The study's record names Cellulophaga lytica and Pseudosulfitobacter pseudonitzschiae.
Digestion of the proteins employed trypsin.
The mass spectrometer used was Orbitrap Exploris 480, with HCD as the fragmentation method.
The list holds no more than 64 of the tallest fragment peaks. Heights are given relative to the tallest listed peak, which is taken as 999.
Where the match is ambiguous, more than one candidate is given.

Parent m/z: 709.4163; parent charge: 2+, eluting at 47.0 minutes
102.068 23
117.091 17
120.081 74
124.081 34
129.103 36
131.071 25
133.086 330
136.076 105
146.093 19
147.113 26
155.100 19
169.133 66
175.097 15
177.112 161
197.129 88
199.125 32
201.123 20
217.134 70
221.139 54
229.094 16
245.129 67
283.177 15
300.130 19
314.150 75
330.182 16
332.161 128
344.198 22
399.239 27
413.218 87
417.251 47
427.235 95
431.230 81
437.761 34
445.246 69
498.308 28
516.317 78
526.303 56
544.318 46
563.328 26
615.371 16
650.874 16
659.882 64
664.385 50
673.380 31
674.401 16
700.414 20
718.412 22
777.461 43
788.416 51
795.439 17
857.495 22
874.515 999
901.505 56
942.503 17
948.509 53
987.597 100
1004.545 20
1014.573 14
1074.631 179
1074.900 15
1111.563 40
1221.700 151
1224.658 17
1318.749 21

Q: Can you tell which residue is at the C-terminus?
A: Glutamine, Q.

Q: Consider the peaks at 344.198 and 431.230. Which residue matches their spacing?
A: The gap is 87.032, which matches serine (S), residue mass 87.032.

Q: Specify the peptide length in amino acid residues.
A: Length: 12 residues.

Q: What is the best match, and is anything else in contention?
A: VPFSLPITFRLQ
Confidence: confident

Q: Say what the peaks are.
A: 120.081 [immonium F] | 169.133 [a2] | 197.129 [b2] | 201.123 [int. SL] | 217.134 [int. PF-CO] | 245.129 [int. PF] | 314.150 [int. PFS-H2O] | 332.161 [int. PFS] | 344.198 [b3] | 399.239 [y3-NH3] | 413.218 [b4-H2O] | 431.230 [b4] | 437.761 [y7 2+] | 445.246 [int. PFSL] | 516.317 [a5] | 526.303 [b5-H2O] | 544.318 [b5] | 563.328 [y4] | 650.874 [y11-H2O 2+] | 659.882 [y11 2+] | 664.385 [y5] | 700.414 [parent-H2O 2+] | 777.461 [y6] | 857.495 [y7-NH3] | 874.515 [y7] | 987.597 [y8] | 1074.631 [y9] | 1221.700 [y10] | 1318.749 [y11]

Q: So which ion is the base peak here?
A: Assignment for m/z 874.515: y7, i.e. the last 7 residues (PITFRLQ), charge 1+.

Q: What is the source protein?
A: TonB family protein (Celly_0846, F0RCZ1, Cellulophaga lytica), residues 447 to 458 (not unique: other genes encoding it, 1).

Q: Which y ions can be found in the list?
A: y4, y5, y6, y7, y8, y9, y10 and y11.